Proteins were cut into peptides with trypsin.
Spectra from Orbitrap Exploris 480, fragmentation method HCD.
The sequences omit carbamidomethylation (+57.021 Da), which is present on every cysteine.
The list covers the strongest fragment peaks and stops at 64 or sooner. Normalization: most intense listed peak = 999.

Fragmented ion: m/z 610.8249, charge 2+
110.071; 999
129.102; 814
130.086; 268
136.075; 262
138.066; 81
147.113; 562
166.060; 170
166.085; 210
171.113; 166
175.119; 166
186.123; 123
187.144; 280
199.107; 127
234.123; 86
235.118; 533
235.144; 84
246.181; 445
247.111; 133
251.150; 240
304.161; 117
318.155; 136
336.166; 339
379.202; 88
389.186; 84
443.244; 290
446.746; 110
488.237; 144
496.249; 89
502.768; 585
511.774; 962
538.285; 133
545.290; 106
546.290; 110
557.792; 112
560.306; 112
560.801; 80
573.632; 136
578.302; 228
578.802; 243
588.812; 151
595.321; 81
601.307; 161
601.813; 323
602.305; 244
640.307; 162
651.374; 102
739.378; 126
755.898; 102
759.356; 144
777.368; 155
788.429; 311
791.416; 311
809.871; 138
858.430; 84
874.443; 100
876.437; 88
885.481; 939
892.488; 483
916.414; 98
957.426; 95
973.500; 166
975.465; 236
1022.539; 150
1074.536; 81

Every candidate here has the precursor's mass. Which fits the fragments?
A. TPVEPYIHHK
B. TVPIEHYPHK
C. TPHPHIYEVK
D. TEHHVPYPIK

C
In terms of matched b and y ions, the counts are 6 for A, 3 for B, 14 for C and 3 for D.

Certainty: confident
Peak labels: 110.071 immonium H, 129.102 y_1-H2O, 130.086 y_1-NH3, 136.075 immonium Y, 147.113 y_1, 171.113 a_2, 199.107 b_2, 235.118 int. PH, 246.181 y_2, 251.150 int. HI, 318.155 b_3-H2O, 336.166 b_3, 443.244 y_7^2, 488.237 b_8^2, 502.768 y_8-H2O^2, 511.774 y_8^2, 538.285 y_4, 601.813 prec-H2O^2, 602.305 prec-NH3^2, 640.307 int. PHIYE, 651.374 y_5, 739.378 int. PHIYEV, 788.429 y_6, 885.481 y_7, 975.465 b_8, 1022.539 y_8, 1074.536 b_9